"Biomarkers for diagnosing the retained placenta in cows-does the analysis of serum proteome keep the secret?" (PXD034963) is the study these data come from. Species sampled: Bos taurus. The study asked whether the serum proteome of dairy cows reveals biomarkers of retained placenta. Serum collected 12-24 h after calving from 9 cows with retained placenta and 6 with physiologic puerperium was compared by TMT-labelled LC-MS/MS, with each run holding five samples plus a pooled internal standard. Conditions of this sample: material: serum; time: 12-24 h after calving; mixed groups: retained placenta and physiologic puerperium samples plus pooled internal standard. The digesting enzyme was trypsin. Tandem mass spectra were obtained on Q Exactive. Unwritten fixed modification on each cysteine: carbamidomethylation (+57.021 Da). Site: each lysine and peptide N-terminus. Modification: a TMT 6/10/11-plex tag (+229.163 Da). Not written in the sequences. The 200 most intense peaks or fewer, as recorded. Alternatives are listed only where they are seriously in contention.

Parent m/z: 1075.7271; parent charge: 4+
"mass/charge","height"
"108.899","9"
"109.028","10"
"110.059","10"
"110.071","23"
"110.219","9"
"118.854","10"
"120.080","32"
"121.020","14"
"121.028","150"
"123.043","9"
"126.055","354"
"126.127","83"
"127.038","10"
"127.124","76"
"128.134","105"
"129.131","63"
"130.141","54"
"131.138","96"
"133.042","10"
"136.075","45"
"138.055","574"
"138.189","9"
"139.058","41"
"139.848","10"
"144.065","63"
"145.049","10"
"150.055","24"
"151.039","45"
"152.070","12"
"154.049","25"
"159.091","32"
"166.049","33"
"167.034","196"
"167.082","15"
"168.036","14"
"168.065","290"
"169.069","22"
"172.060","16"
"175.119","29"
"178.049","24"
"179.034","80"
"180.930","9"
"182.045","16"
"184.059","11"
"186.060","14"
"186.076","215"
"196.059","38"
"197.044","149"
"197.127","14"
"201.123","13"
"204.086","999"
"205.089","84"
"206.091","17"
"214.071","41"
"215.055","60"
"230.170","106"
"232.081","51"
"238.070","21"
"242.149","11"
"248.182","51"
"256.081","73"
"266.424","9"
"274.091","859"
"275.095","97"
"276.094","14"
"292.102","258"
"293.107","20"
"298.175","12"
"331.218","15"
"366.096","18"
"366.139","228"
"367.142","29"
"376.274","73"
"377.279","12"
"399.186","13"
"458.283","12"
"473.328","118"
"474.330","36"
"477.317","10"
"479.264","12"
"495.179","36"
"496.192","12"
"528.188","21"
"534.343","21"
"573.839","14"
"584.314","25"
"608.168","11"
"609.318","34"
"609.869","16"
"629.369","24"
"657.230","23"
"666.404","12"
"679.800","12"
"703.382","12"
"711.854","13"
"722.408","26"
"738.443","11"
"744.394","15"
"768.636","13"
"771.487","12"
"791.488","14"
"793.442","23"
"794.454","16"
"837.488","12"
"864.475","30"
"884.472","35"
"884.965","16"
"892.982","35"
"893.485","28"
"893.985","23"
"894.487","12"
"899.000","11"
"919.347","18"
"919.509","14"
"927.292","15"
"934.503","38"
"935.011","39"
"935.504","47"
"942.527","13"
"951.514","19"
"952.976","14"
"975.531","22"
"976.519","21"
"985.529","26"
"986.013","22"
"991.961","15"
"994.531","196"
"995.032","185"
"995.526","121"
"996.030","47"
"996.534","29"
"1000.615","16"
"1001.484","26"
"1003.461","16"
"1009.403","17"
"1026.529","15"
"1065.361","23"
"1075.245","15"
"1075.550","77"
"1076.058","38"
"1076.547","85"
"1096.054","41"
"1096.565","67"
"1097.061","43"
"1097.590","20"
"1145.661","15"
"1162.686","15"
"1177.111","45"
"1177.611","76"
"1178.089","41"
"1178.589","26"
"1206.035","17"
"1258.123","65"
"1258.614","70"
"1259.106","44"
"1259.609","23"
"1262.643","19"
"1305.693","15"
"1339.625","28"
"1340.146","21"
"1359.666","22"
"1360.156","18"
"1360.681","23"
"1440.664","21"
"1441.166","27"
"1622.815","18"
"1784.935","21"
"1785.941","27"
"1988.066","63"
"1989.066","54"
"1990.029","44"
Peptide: TFMLAASWNGTK, glycosylated (about 2515 Da of glycan, composition uncertain)
Confidence in the match: fairly confident, 90%
Fragment matches: 120.08 Imm-F, 126.13 reporter ion, 127.12 reporter ion, 128.13 reporter ion, 129.13 reporter ion, 130.14 reporter ion, 131.14 reporter ion, 138.06 ox HexNAc fragment, 139.06 ox HexNAc fragment M+1, 144.07 ox HexNAc fragment, 159.09 Imm-W, 168.07 ox HexNAc-2H2O, 169.07 ox HexNAc-2H2O M+1, 186.08 ox HexNAc-H2O, 204.09 ox HexNAc, 205.09 ox HexNAc M+1, 206.09 ox HexNAc M+2, 230.17 intact tag, 331.22 b1+, 366.14 ox HexHexNAc, 367.14 ox HexHexNAc M+1, 376.27 y1+, 377.28 y1+ M+1, 528.19 ox Hex2HexNAc, 534.34 y3+, 609.32 b3+, 722.41 b4+, 793.44 b5+, 864.48 b6+, 892.98 Y0++, 893.49 Y0++ M+1, 893.99 Y0++ M+2, 894.49 Y0++ M+3, 951.51 b7+, 994.53 Y1++, 995.03 Y1++ M+1, 995.53 Y1++ M+2, 996.03 Y1++ M+3, 1096.05 Y2++, 1096.57 Y2++ M+1, 1097.06 Y2++ M+2, 1258.12 Y4++, 1258.61 Y4++ M+1, 1259.11 Y4++ M+2, 1259.61 Y4++ M+3, 1988.07 Y1+, 1989.07 Y1+ M+1